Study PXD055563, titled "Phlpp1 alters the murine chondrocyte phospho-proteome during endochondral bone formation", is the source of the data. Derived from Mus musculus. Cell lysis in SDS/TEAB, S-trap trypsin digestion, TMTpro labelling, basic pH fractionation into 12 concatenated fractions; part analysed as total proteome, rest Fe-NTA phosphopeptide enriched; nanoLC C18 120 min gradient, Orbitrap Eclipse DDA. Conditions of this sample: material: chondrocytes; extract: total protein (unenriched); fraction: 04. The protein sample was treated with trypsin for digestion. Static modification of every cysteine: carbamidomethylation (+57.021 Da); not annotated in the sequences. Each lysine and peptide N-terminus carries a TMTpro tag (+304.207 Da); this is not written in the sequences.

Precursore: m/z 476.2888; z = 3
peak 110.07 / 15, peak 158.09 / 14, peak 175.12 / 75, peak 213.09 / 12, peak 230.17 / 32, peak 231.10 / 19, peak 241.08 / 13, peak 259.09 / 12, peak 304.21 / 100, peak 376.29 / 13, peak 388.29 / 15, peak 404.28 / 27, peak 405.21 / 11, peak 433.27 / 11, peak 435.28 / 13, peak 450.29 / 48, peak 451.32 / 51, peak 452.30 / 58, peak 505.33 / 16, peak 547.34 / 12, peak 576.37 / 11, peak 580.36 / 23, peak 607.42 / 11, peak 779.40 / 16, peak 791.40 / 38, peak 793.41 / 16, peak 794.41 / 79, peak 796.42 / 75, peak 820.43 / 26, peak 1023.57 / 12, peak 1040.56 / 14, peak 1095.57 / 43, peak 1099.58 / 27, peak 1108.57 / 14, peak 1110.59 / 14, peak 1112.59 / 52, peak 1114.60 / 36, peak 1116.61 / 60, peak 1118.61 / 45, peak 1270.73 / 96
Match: VVSDDRK, 0.55; something else, 0.45
Matched peaks:
m/z 304.21: y2 2+
m/z 376.29: a1
m/z 404.28: b1
m/z 451.32: y1
m/z 607.42: y2
m/z 820.43: b5
m/z 1023.57: y6